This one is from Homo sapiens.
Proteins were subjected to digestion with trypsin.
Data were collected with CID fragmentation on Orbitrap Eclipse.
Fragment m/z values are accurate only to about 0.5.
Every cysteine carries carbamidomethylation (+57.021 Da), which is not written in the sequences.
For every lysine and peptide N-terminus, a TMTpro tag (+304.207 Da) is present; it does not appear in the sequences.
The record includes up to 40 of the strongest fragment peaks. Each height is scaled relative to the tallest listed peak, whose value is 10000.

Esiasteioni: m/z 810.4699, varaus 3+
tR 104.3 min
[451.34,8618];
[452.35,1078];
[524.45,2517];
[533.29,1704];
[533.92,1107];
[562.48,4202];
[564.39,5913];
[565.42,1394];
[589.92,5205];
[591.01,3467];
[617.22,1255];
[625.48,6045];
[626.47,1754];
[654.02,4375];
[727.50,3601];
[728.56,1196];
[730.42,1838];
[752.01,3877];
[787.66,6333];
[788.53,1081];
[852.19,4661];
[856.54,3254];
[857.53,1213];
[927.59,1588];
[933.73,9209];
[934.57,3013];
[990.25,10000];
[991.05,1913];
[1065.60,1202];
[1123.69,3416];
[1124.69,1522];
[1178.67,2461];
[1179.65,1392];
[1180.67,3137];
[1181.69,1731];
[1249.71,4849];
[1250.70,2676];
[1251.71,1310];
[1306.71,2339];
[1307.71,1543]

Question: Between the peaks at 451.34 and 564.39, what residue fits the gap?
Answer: For a gap of 113.05, the match is leucine or isoleucine (L/I), with residue mass 113.08.

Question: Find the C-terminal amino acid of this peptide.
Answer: It is lysine (K).

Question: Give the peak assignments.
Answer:
m/z 451.34: y1
m/z 452.35: y1 13C
m/z 533.29: b7^2
m/z 562.48: y7^2
m/z 564.39: y2
m/z 565.42: y2 13C
m/z 589.92: b8^2
m/z 625.48: b9^2
m/z 654.02: b10^2
m/z 727.50: y3
m/z 728.56: y3 13C
m/z 730.42: y11-H2O^2
m/z 752.01: b12^2
m/z 787.66: b13^2
m/z 852.19: b14^2
m/z 856.54: y4
m/z 857.53: y4 13C
m/z 927.59: y5
m/z 933.73: b15^2
m/z 990.25: b16^2
m/z 1065.60: b7
m/z 1123.69: y7
m/z 1124.69: y7 13C
m/z 1178.67: b8
m/z 1179.65: b8 13C
m/z 1180.67: y8
m/z 1181.69: y8 13C
m/z 1249.71: b9
m/z 1250.70: b9 13C
m/z 1306.71: b10
m/z 1307.71: b10 13C

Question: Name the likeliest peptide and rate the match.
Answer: VQAFDSLLAGPVAEYLK (confident)

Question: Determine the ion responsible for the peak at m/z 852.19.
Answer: The ion b14^2 accounts for m/z 852.19: the first 14 residues (VQAFDSLLAGPVAE), charge 2+.

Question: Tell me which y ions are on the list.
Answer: y1, y2, y3, y4, y5, y7 and y8.

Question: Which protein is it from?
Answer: Adenylyl cyclase-associated protein 1 (CAP1, Q01518), residues 44 to 60.